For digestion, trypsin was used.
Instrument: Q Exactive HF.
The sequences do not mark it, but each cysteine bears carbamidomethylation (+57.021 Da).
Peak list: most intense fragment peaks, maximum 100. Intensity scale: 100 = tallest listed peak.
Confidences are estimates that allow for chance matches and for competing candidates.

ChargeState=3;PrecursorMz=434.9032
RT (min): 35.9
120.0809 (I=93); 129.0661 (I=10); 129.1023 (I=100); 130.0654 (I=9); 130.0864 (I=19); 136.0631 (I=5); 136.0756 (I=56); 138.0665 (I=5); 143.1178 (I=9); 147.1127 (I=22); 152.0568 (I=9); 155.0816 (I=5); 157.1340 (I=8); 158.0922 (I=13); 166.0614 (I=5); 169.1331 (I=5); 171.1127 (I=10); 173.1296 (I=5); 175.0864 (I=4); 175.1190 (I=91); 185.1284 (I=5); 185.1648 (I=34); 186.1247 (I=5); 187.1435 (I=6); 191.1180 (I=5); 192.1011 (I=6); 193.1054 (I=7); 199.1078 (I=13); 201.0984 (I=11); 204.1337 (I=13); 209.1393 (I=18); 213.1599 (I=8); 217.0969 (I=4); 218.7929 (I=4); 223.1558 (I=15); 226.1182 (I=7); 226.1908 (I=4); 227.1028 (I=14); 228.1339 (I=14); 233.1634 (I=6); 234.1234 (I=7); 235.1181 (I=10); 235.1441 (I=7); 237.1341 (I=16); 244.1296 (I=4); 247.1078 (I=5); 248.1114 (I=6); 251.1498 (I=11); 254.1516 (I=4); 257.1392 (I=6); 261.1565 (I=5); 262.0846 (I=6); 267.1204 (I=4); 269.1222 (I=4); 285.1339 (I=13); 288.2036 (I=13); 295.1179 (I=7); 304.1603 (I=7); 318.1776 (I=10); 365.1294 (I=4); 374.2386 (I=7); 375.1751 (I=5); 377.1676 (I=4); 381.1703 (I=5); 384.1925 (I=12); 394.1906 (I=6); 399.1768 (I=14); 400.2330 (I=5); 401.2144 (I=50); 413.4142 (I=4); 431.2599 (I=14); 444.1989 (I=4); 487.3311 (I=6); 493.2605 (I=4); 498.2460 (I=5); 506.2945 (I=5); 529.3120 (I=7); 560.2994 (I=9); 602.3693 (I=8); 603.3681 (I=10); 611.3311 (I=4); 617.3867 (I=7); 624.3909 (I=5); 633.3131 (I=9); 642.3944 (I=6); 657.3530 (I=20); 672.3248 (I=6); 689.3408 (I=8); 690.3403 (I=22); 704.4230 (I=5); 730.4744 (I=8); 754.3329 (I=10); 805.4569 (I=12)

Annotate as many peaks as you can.
m/z 120.0809: imm F
m/z 175.1190: y1
m/z 136.0756: imm Y
m/z 401.2144: y3
m/z 399.1768: b3
m/z 158.0922: y1-NH3
m/z 805.4569: y6
m/z 304.1603: y2
m/z 529.3120: y4
m/z 234.1234: a2
m/z 642.3944: y5
m/z 498.2460: b4
m/z 381.1703: b3-H2O

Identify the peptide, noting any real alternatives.
1. NFHVYIKPER, very strong, 99%

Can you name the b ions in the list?
b3 and b4.

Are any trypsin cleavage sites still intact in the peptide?
No missed sites.